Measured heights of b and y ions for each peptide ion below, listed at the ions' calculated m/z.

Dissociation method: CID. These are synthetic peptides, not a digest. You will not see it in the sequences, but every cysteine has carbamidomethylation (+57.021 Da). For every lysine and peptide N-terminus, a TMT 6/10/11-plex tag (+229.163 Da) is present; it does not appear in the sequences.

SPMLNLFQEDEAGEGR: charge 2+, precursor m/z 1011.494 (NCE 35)
317.202[34] [b1]
361.183[4] [y3]
418.204[10] [y4]
431.680[4] [y8++]
489.242[32] [y5]
495.710[10] [y9++]
545.295[30] [b3]
569.244[5] [y10++]
618.284[84] [y6]
658.380[18] [b4]
682.807[2] [y12++]
733.311[44] [y7]
739.350[13] [y13++]
772.422[60] [b5]
804.870[8] [y14++]
853.396[12] [y15++]
862.354[14] [y8]
885.507[47] [b6]
990.412[53] [y9]
1032.575[28] [b7]
1137.481[59] [y10]
1160.634[17] [b8]
1250.565[34] [y11]
1289.676[26] [b9]
1364.608[45] [y12]
1404.703[95] [b10]
1477.692[19] [y13]
1533.746[25] [b11]
1604.783[4] [b12]
1608.732[3] [y14]
1661.804[6] [b13]
1705.785[100] [y15]
1790.847[21] [b14]
1847.868[19] [b15]

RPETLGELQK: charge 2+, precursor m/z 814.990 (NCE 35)
376.276[24] [y1]
386.271[38] [b1]
483.324[4] [b2]
504.334[14] [y2]
506.785[2] [b7++]
563.327[2] [b8++]
612.367[27] [b3]
617.418[43] [y3]
622.358[2] [y9++]
627.356[10] [b9++]
713.414[3] [b4]
746.461[4] [y4]
803.482[16] [y5]
826.498[2] [b5]
883.520[6] [b6]
916.567[12] [y6]
1012.562[40] [b7]
1017.614[40] [y7]
1125.646[10] [b8]
1146.657[1] [y8]
1243.710[100] [y9]
1253.705[20] [b9]

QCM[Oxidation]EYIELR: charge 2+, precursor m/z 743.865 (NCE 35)
288.203[100] [y2]
693.393[40] [y5]
794.337[20] [b4]
1199.527[80] [b7]

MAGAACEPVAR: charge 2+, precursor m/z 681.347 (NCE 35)
246.156[2] [y2]
361.211[32] [b1]
432.248[21] [b2]
442.277[92] [y4]
489.269[15] [b3]
560.306[26] [b4]
571.320[4] [y5]
631.344[26] [b5]
731.350[10] [y6]
791.374[17] [b6]
802.388[18] [y7]
873.425[10] [y8]
920.417[100] [b7]
930.446[37] [y9]
1001.483[51] [y10]
1017.469[2] [b8]
1116.538[12] [b9]
1187.575[14] [b10]

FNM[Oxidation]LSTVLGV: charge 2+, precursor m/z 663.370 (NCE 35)
288.192[39] [y3]
377.239[6] [b1]
488.308[11] [y5]
575.340[22] [y6]
638.317[6] [b3]
751.401[17] [b4]
838.433[11] [b5]
939.481[11] [b6]
1038.549[100] [b7]

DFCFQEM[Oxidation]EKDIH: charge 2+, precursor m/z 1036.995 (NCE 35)
345.197[9] [b1]
492.266[4] [b2]
652.296[6] [b3]
741.446[8] [y4]
799.365[6] [b4]
845.404[6] [b9++]
864.900[8] [y11++]
870.488[71] [y5]
902.918[100] [b10++]
927.423[47] [b5]
959.460[59] [b11++]
1017.524[5] [y6]
1056.466[11] [b6]
1146.566[2] [y7]
1203.501[2] [b7]
1274.625[2] [y8]
1332.544[5] [b8]
1421.693[2] [y9]
1581.724[2] [y10]
1689.802[1] [b9]
1728.792[4] [y11]
1804.829[2] [b10]
1917.913[3] [b11]

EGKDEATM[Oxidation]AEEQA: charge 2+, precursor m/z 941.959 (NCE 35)
359.213[5] [b1]
544.803[2] [b6++]
595.327[5] [b7++]
668.845[11] [b8++]
704.363[17] [b9++]
734.345[2] [y11++]
762.856[1] [y12++]
768.884[47] [b10++]
773.492[6] [b3]
795.319[3] [y7]
833.406[82] [b11++]
866.356[6] [y8]
888.519[61] [b4]
897.435[100] [b12++]
995.399[7] [y9]
1017.562[9] [b5]
1088.599[9] [b6]
1189.646[8] [b7]
1336.682[2] [b8]
1407.719[2] [b9]
1524.705[5] [y12]
1536.762[3] [b10]
1665.804[4] [b11]